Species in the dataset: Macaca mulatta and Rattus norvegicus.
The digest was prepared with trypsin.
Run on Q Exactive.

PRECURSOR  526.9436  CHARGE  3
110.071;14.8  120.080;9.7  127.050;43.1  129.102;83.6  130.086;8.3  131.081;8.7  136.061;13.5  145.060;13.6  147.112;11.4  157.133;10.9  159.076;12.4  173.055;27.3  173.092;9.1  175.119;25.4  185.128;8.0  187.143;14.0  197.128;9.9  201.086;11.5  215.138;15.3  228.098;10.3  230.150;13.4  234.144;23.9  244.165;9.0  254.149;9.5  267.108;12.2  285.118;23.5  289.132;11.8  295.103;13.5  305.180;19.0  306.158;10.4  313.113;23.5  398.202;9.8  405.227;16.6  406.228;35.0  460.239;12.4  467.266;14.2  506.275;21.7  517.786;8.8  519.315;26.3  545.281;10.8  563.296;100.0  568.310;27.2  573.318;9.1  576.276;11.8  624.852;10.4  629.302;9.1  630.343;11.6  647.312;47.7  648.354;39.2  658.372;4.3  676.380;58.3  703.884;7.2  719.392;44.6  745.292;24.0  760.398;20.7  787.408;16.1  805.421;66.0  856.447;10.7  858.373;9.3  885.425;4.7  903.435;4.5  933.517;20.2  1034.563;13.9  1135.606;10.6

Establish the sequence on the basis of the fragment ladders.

Converting the precursor at m/z 526.9436 (3+) to neutral mass gives 1577.809 Da.

y series (read from the C-terminus; start 19.018, water plus a proton):
y1 175.119: +156.101 = R
y2 306.158: +131.039 = M
y3 405.227: +99.069 = V
y4 506.275: +101.048 = T
y5 563.296: +57.021 = G
y6 676.380: +113.084 = L/I
y7 805.421: +129.041 = E
y8 933.517: +128.096 = K
y9 1034.563: +101.046 = T
y10 1135.606: +101.043 = T
Intact peptide (MH+) less the final y ion: 443.21 = a gap, not read here

In the b series, reading runs from the N-terminus and begins at a proton (1.007):
b2 173.055: +172.048 = perhaps D + G (order unknown)
b(n) 903.435: +730.380 = a gap, not read here

Between the cleavages of b 173.055 and y 1135.606, by the precursor mass: 271.16 = a gap, not read here

So far the sequence reads {172.048}{271.16}TTKELGTVMR, with masses in place of the unread parts. Mass does not tell L from I, so L stands for either.

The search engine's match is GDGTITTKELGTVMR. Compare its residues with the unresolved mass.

GD weighs 172.048, for the gap of 172.048.
GTI weighs 271.153, for the gap of 271.16.
The whole peptide comes to 1577.808 Da, against 1577.809 measured.

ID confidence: 99%
Explained peaks: 131.081 -> internal GT-CO | 145.060 -> a2 | 159.076 -> internal GT | 173.055 -> b2 | 175.119 -> y1 | 187.143 -> internal TI-CO | 197.128 -> internal TI-H2O | 215.138 -> internal TI | 230.150 -> internal TK | 289.132 -> y2-NH3 | 306.158 -> y2 | 313.113 -> b4-H2O | 405.227 -> y3 | 460.239 -> internal TTKE | 467.266 -> y8++ | 506.275 -> y4 | 517.786 -> y9++ | 545.281 -> y5-H2O | 563.296 -> y5 | 568.310 -> y10++ | 624.852 -> y11++ | 658.372 -> y6-H2O | 676.380 -> y6 | 703.884 -> y13++ | 787.408 -> y7-H2O | 805.421 -> y7 | 885.425 -> b9-H2O | 903.435 -> b9 | 933.517 -> y8 | 1034.563 -> y9 | 1135.606 -> y10